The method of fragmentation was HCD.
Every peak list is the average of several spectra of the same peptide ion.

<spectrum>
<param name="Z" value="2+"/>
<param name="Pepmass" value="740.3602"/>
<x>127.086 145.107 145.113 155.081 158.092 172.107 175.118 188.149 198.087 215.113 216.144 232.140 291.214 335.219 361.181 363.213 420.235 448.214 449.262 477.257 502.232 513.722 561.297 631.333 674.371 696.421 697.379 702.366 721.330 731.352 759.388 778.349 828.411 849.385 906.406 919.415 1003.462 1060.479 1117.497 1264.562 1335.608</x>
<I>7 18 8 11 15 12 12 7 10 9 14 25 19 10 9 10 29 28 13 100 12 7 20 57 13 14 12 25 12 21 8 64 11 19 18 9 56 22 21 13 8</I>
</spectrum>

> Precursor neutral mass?
From (m/z − 1.00728) × 2 we get 1478.706 Da.

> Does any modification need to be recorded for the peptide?
Yes, it is modified: an iTRAQ 4-plex tag on the N-terminus and carbamidomethylation on C9.

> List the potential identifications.
- [iTRAQ4plex]-AFGGPGAGC[Carbamidomethyl]ISEGR | 99%

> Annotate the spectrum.
int(GP-CO) 127.086
whole tag 145.107
int(GP) 155.081
y1-NH3 158.092
y1 175.118
a1 188.149
y2-NH3 215.113
b1 216.144
y2 232.140
a2 335.219
y3 361.181
b2 363.213
b3 420.235
y4 448.214
a4 449.262
b4 477.257
y10++ 502.232
y5 561.297
b6 631.333
a7 674.371
b7 702.366
y6 721.330
parent-H2O++ 731.352
b8 759.388
y7 778.349
y8 849.385
y9 906.406
b9 919.415
y10 1003.462
y11 1060.479
y12 1117.497
y13 1264.562

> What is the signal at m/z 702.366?
mz=702.366; ion=b7; description=the first 7 residues (AFGGPGA), charge 1+

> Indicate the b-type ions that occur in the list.
b1, b2, b3, b4, b6, b7, b8 and b9.

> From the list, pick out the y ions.
y1, y2, y3, y4, y5, y6, y7, y8, y9, y10, y11, y12 and y13.